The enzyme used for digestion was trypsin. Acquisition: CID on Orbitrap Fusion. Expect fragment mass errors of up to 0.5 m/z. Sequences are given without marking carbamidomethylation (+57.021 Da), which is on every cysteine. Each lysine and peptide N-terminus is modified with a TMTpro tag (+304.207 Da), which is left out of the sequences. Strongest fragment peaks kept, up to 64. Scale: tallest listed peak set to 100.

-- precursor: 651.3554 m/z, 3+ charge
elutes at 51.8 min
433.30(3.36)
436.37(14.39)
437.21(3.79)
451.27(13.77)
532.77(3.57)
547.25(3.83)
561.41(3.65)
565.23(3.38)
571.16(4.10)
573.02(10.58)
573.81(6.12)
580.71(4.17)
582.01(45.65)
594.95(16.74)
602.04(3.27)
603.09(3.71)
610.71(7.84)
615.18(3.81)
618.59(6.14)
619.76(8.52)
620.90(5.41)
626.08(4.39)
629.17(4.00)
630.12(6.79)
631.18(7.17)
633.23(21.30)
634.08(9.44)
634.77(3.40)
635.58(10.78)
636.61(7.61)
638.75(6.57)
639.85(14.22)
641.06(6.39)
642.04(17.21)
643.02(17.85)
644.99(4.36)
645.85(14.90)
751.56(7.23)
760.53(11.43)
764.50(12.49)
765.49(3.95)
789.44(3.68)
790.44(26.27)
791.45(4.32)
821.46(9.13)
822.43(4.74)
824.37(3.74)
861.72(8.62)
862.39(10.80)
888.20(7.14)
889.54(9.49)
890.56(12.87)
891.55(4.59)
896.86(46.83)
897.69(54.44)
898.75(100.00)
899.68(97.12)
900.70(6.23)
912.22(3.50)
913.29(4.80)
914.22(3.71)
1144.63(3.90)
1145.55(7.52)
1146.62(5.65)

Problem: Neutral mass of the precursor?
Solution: The neutral mass is 1951.044 Da, from (m/z − 1.00728) × 3.

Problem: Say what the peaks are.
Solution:
451.27 → y1 +K
764.50 → y4 +PSE
582.01 → y7^2 +QNR
760.53 → y10^2 +QND
561.41 → b2 +QQ
790.44 → b4 +ND
594.95 → b7^2 +QNR
573.02 → y7-18^2
765.49 → y4 M+1
791.45 → b4 M+1

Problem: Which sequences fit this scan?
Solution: QQNDQNRPSEK
Probability: 99%